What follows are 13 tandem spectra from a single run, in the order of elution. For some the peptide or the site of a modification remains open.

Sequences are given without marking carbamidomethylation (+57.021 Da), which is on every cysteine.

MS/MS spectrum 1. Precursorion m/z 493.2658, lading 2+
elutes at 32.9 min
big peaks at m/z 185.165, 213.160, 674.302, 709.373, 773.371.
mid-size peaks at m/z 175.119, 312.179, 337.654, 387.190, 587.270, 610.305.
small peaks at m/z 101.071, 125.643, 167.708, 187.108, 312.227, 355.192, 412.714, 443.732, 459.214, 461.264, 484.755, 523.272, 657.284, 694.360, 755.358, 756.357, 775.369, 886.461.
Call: VIVSQM[Oxidation]HR
Match confidence: almost certain
Modified residues: oxidation on M6
Error: -0.4 ppm
What each peak is: 175.119 y1 | 312.179 y2 | 459.214 y3 | 587.270 y4 | 674.302 y5 | 337.654 y5(2+) | 773.371 y6 | 387.190 y6(2+) | 886.461 y7 | 443.732 y7(2+) | 213.160 b2 | 312.227 b3 | 523.272 y4-CH4SO | 610.305 y5-CH4SO | 657.284 y5-NH3 | 709.373 y6-CH4SO | 755.358 y6-H2O | 355.192 y6-CH4SO(2+) | 185.165 a2 | 461.264 prec-CH4SO(2+) | 484.755 prec-NH3(2+) | 187.108 int. VS | 101.071 imm. Q

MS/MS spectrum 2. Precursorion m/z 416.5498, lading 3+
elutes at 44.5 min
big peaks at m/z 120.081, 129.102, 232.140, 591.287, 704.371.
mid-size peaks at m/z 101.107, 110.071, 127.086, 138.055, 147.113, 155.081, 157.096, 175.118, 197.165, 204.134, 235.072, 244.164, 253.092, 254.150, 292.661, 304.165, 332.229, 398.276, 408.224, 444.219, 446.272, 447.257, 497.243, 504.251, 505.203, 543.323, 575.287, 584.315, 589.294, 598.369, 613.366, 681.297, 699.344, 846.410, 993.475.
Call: KNM[Oxidation]DLSPTGIR
Match confidence: highly likely
Modified residues: oxidation on M3
Error: -5.1 ppm
What each peak is: 175.118 y1 | 446.272 y4 | 543.323 y5 | 505.203 b4 | 101.107 a1

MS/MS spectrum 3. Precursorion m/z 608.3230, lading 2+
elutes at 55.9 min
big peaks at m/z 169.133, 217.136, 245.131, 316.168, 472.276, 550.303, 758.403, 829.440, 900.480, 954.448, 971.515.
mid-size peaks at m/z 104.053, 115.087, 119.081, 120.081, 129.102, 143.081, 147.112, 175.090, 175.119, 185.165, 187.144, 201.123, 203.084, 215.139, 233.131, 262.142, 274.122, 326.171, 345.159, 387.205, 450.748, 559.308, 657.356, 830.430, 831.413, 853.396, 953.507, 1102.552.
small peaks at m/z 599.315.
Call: IMAAATGQPLDK
Match confidence: almost certain
Modified residues: none
Error: -1.2 ppm
What each peak is: 147.112 y1 | 262.142 y2 | 472.276 y4 | 657.356 y6 | 758.403 y7 | 829.440 y8 | 900.480 y9 | 971.515 y10 | 1102.552 y11 | 245.131 b2 | 316.168 b3 | 387.205 b4 | 129.102 y1-H2O | 953.507 y10-H2O | 217.136 a2 | 599.315 prec-H2O(2+) | 115.087 int. AA-CO | 143.081 int. AA | 175.090 int. MA-CO | 203.084 int. MA | 274.122 int. MAA | 326.171 int. PLD | 345.159 int. MAAA | 104.053 imm. M

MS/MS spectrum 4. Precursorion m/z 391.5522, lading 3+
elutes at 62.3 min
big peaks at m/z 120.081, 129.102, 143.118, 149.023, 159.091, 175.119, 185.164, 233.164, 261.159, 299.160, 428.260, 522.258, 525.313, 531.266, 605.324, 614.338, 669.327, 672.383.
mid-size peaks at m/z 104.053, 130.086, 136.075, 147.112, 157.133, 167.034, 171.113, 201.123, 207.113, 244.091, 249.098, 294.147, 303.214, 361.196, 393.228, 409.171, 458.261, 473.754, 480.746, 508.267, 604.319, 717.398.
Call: LVDQIWDKR
Match confidence: about even
Competing matches: IVDQIWDKR, about even
I/L variants: identical fragment masses.
What each peak is, assuming the first: 175.119 y1 | 303.214 y2 | 604.319 y4 | 717.398 y5 | 480.746 y7(2+) | 294.147 y4-NH3(2+) | 185.164 a2 | 159.091 imm. W

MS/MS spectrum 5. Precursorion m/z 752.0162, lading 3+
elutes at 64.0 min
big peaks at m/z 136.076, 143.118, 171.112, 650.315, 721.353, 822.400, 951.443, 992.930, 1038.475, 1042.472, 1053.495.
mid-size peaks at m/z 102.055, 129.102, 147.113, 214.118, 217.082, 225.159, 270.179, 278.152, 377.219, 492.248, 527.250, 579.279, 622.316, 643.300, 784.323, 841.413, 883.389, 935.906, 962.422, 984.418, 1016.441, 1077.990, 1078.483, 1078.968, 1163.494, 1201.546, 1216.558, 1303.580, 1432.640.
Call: VAVNGERDPDYSETAASDVMK
Match confidence: almost certain
Modified residues: none
Error: +2.1 ppm
What each peak is: 147.113 y1 | 278.152 y2 | 377.219 y3 | 492.248 y4 | 579.279 y5 | 650.315 y6 | 721.353 y7 | 822.400 y8 | 951.443 y9 | 1038.475 y10 | 1201.546 y11 | 935.906 y17(2+) | 992.930 y18(2+) | 1042.472 y19(2+) | 1077.990 y20(2+) | 171.112 b2 | 270.179 b3 | 841.413 b8 | 1053.495 b10 | 527.250 b10(2+) | 1216.558 b11 | 1303.580 b12 | 1432.640 b13 | 129.102 y1-H2O | 984.418 y18-NH3(2+) | 643.300 b12-H2O(2+) | 143.118 a2 | 214.118 int. VN | 217.082 int. SE | 102.055 imm. E | 136.076 imm. Y | 1078.483 y20(2+) 13C

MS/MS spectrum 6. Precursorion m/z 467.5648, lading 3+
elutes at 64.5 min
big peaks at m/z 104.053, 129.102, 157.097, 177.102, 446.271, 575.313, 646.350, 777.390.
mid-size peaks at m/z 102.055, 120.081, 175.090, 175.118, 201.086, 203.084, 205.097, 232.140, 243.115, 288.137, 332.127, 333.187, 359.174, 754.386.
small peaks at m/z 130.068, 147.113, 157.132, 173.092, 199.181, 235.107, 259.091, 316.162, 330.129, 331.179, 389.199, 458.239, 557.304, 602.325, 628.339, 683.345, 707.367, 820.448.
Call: GFEEALAGHDNLK
Match confidence: highly likely
Modified residues: none
Error: -0.4 ppm
What each peak is: 147.113 y1 | 683.345 y6 | 754.386 y7 | 205.097 b2 | 129.102 y1-H2O | 177.102 a2 | 102.055 imm. E | 120.081 imm. F
Probable second peptide in the scan: GVMAELTGR (2+), giving 157.097 b2 | 175.118 y1 | 232.140 y2 | 288.137 b3 | 333.187 y3 | 359.174 b4 | 446.271 y4 | 575.313 y5 | 646.350 y6 | 777.390 y7

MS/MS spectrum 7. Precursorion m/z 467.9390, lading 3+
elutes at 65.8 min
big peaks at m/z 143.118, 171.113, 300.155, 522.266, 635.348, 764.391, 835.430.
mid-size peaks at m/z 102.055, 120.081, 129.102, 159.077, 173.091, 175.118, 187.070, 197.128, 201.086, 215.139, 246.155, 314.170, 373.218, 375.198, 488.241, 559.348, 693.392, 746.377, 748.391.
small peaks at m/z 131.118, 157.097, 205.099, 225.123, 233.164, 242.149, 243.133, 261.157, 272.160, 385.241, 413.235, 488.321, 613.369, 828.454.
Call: RILTETEASLIR
Match confidence: highly likely
Modified residues: none
Error: -2.5 ppm
What each peak is: 175.118 y1 | 488.321 y4 | 559.348 y5 | 613.369 b5 | 413.235 b7-H2O(2+) | 102.055 imm. E
Probable second peptide in the scan: VAELFEAR (2+), giving 171.113 b2 | 246.155 y2 | 300.155 b3 | 375.198 y3 | 522.266 y4 | 635.348 y5 | 764.391 y6 | 835.430 y7

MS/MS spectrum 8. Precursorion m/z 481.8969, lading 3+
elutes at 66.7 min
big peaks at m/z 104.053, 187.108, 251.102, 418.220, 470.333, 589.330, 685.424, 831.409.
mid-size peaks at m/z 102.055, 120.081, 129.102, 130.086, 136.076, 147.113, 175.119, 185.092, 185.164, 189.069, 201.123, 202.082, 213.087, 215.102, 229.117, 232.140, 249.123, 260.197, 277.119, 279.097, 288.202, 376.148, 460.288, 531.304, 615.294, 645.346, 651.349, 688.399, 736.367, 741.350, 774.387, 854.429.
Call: DVPDYIEVDHNK
Match confidence: highly likely
Modified residues: none
Error: +0.8 ppm
What each peak is: 147.113 y1 | 741.350 y6 | 854.429 y7 | 615.294 y10(2+) | 215.102 b2 | 129.102 y1-H2O | 130.086 y1-NH3 | 187.108 a2 | 102.055 imm. E | 136.076 imm. Y

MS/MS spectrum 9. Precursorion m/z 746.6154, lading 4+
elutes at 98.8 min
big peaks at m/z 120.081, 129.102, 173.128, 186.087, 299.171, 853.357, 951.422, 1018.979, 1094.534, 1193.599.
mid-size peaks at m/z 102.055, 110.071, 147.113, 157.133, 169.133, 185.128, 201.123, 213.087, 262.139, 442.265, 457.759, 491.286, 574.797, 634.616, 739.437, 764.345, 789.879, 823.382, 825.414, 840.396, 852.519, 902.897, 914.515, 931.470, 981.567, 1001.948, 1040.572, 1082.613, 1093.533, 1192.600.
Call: IAKEPISLETPVGDEEDSHLGDFIEDK
Match confidence: highly likely
Modified residues: none
Error: -0.7 ppm
What each peak is: 147.113 y1 | 262.139 y2 | 823.382 y7 | 853.357 y15(2+) | 902.897 y16(2+) | 951.422 y17(2+) | 634.616 y17(3+) | 1001.948 y18(2+) | 185.128 b2 | 442.265 b4 | 739.437 b7 | 852.519 b8 | 981.567 b9 | 491.286 b9(2+) | 1082.613 b10 | 129.102 y1-H2O | 157.133 a2 | 173.128 int. IS-CO | 201.123 int. IS | 102.055 imm. E | 110.071 imm. H | 120.081 imm. F

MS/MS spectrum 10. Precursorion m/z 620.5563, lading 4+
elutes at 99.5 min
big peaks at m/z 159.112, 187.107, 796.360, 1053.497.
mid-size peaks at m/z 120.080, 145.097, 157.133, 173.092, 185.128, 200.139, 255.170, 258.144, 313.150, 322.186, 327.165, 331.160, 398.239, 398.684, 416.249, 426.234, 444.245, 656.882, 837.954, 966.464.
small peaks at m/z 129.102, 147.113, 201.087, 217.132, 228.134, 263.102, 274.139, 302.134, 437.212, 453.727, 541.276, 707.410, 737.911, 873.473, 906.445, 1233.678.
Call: NLPFDNIYREEVYLCHATPK
Match confidence: about even
What each peak is: 147.113 y1 | 416.249 y4 | 228.134 b2 | 129.102 y1-H2O | 398.239 y4-H2O | 200.139 a2 | 120.080 imm. F

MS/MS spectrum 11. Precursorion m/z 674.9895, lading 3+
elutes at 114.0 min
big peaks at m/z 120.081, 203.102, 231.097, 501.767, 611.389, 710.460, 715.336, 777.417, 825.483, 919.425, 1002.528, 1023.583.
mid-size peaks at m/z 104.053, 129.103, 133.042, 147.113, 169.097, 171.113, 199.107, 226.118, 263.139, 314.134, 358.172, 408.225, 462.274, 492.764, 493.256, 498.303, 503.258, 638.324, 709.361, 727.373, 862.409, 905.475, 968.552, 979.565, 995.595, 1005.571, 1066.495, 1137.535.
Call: TEPAPAAFTAFGFPDQEAR
Match confidence: highly likely
Modified residues: none
Error: -0.8 ppm
What each peak is: 503.258 y4 | 715.336 y6 | 358.172 y6(2+) | 862.409 y7 | 919.425 y8 | 1066.495 y9 | 1137.535 y10 | 231.097 b2 | 203.102 a2 | 408.225 int. PAPAA | 120.081 imm. F
Probable second peptide in the scan: RLLDIVDPTPQTVDALMK (3+), giving 147.113 y1 | 462.274 y4 | 498.303 b4 | 611.389 b5 | 710.460 b6 | 777.417 y7 | 825.483 b7 | 905.475 y8 | 1002.528 y9 | 1023.583 b9

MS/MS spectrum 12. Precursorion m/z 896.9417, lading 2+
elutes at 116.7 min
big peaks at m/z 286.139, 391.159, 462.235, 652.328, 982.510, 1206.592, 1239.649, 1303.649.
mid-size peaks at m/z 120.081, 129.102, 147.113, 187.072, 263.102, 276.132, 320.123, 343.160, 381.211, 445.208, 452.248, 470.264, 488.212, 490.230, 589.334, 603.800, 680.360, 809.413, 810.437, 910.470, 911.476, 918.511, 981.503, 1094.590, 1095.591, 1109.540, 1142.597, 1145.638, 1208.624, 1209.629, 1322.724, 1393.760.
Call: AGFDVPPPAATM[Oxidation]FAWAK
Match confidence: highly likely
Modified residues: oxidation on M12
Error: +1.9 ppm
What each peak is: 147.113 y1 | 1109.540 y10 | 1206.592 y11 | 603.800 y11(2+) | 1303.649 y12 | 652.328 y12(2+) | 276.132 b3 | 391.159 b4 | 490.230 b5 | 129.102 y1-H2O | 1142.597 y11-CH4SO | 1239.649 y12-CH4SO | 462.235 a5 | 263.102 int. FD | 320.123 int. GFD | 488.212 int. PAATM[Oxidation] | 120.081 imm. F
Probable second peptide in the scan: EGVLALNLATGVPM[Oxidation]VYK (2+), giving 187.072 b2 | 286.139 b3 | 910.470 y8 | 981.503 y9 | 1094.590 y10 | 1208.624 y11

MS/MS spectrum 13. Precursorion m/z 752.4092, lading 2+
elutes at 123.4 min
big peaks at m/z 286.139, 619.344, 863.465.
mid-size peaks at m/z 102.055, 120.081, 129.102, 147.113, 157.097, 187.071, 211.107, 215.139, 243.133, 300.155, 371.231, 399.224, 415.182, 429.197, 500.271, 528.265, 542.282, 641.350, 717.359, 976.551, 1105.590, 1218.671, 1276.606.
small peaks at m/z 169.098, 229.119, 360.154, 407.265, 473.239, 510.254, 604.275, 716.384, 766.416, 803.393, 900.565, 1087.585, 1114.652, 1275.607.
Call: VGEIEIPFPDFIK
Match confidence: almost certain
Modified residues: none
Error: +1.2 ppm
What each peak is: 147.113 y1 | 407.265 y3 | 619.344 y5 | 766.416 y6 | 863.465 y7 | 976.551 y8 | 1105.590 y9 | 1218.671 y10 | 157.097 b2 | 286.139 b3 | 399.224 b4 | 528.265 b5 | 641.350 b6 | 1087.585 y9-H2O | 510.254 b5-H2O | 129.102 a2 | 371.231 a4 | 500.271 a5 | 187.071 int. GE | 215.139 int. EI-CO | 243.133 int. EI | 300.155 int. GEI | 360.154 int. FPD | 429.197 int. GEIE | 473.239 int. PDFI | 604.275 int. PFPDF | 717.359 int. PFPDFI | 102.055 imm. E | 120.081 imm. F

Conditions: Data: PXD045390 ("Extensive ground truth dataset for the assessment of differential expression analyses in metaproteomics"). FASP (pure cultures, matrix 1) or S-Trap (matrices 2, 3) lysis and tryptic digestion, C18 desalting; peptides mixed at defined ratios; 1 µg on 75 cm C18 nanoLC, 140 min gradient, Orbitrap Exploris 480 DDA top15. For digestion, trypsin was used. Mass spectrometer Orbitrap Exploris 480, fragmentation HCD.